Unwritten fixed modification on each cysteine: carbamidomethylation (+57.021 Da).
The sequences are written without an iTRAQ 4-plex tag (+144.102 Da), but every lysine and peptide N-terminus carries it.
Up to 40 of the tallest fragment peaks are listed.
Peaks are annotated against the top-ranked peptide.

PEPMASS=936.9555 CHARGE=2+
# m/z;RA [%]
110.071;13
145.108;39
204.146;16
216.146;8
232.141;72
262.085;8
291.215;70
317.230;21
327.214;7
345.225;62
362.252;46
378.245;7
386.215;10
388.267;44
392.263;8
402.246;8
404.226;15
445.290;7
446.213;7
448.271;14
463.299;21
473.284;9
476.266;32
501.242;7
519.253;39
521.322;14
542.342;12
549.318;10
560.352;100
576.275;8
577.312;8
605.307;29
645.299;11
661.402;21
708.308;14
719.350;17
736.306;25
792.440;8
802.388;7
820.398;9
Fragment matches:
145.108 cleaved tag
204.146 a1
232.141 b1
262.085 internal TC
291.215 y1
317.230 a2
327.214 b2-H2O
345.225 b2
362.252 y2
445.290 y3-H2O
448.271 a3
463.299 y3
476.266 b3
542.342 y4-H2O
560.352 y4
577.312 a4
605.307 b4
661.402 y5
719.350 b5
792.440 y6
802.388 b6-H2O
820.398 b6
Possible identities:
1. SIMENTCTMTPTAK, probability 99%
Molecular formula: C71[13C]6H133N19[15N]2O26S3; Precursor mass error: -3.8 ppm; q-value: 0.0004; Protein's organism: Mus musculus; Neutral mass: 1871.896 Da

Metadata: The analysed material came from Mus musculus. The sample: material: sperm; itraq mix: Cmtm4 knockout and wild type. The proteins underwent trypsin digestion. The peptides were measured on Q Exactive.